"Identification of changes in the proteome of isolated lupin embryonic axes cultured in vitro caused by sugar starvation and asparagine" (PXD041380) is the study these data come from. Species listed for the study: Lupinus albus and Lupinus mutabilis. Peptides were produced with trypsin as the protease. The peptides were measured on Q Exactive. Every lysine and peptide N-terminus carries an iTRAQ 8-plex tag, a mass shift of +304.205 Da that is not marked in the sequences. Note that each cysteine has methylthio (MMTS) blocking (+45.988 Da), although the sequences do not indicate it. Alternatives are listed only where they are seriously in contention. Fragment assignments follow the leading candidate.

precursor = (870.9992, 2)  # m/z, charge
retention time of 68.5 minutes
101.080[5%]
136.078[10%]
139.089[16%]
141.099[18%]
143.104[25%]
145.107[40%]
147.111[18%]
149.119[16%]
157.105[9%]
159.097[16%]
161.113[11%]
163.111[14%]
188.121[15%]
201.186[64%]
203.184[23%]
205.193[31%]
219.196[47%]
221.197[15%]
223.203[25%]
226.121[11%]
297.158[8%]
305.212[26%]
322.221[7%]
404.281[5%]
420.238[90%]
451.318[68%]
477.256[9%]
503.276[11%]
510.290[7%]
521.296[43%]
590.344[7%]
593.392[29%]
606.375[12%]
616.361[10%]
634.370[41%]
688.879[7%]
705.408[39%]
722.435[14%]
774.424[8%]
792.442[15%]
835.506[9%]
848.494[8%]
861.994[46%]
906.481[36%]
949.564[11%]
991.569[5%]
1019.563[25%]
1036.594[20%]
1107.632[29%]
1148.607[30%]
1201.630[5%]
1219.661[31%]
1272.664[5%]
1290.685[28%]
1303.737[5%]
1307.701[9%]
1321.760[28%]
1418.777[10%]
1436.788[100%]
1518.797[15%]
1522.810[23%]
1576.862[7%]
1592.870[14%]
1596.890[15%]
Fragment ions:
mz,ion
420.238,b1
451.318,y1
861.994,p-H2O++
634.370,b3
705.408,b4
906.481,b6
1219.661,b9
1148.607,b8
1107.632,y8
593.392,y3
1321.760,y10
1290.685,b10
305.212,intact tag
1019.563,b7
1036.594,y7
792.442,b5
722.435,y4
606.375,a3
503.276,b2-H2O
949.564,y6
616.361,b3-H2O
774.424,b5-H2O
510.290,y7-NH3++
1201.630,b9-H2O
991.569,a7
1272.664,b10-H2O
1303.737,y10-H2O
Likeliest peptide: DTIASNLEAAK [0.99]
Share of listed intensity explained: 48%
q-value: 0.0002
Order taken from the database: T2-I3